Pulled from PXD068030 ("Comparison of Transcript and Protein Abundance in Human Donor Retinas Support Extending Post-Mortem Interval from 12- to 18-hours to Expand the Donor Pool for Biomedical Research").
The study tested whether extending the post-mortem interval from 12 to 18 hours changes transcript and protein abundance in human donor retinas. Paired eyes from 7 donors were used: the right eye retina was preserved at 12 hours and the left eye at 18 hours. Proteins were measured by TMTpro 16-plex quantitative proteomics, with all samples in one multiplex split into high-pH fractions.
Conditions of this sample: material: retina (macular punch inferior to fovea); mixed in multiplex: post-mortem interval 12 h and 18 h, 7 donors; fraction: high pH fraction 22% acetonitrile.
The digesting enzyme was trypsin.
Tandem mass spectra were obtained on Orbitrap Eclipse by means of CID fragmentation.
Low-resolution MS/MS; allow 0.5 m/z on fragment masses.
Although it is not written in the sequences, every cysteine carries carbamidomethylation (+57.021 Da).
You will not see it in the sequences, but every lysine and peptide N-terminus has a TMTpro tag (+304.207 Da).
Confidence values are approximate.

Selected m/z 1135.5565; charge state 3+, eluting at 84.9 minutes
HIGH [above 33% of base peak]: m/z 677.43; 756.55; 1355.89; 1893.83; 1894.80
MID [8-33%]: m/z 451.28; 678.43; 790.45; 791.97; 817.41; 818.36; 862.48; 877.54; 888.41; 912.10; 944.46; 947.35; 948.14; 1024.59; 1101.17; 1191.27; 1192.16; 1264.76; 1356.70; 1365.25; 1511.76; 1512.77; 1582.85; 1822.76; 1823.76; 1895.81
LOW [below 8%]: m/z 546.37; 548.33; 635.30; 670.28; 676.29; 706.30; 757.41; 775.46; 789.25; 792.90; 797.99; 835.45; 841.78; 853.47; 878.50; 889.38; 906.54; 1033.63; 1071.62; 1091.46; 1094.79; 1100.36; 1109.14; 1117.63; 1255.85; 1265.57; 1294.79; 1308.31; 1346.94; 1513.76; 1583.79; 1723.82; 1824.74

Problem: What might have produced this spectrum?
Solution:
* QITQEEDDSDEEVAPENFFSLPEK - 0.99

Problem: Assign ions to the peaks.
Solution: 451.28 = y1, 546.37 = b2, 677.43 = y3, 678.43 = y3 iso1, 756.55 = y10 2+, 775.46 = b4, 790.45 = y4, 791.97 = y11 2+, 853.47 = b12-H2O 2+, 862.48 = b12 2+, 877.54 = y5, 878.50 = y5 iso1, 912.10 = b13 2+, 947.35 = b14 2+, 1024.59 = y6, 1033.63 = b6, 1071.62 = y16 2+, 1117.63 = b17 2+, 1191.27 = b18 2+, 1264.76 = b19 2+, 1308.31 = b20 2+, 1355.89 = b21-H2O 2+, 1511.76 = y10, 1512.77 = y10 iso1, 1582.85 = y11, 1583.79 = y11 iso1, 1723.82 = b12, 1822.76 = b13, 1823.76 = b13 iso1, 1893.83 = b14, 1894.80 = b14 iso1

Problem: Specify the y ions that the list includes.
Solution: y1, y3, y4, y5, y6, y10, y11 and y16.

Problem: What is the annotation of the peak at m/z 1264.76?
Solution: m/z 1264.76 is assigned as b19 2+, that is, the first 19 residues (QITQEEDDSDEEVAPENFF), charge 2+.

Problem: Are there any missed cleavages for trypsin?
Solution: Count: 0.

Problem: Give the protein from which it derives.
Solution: Proline-rich protein PRCC (PRCC, Q92733), residues 259 to 282.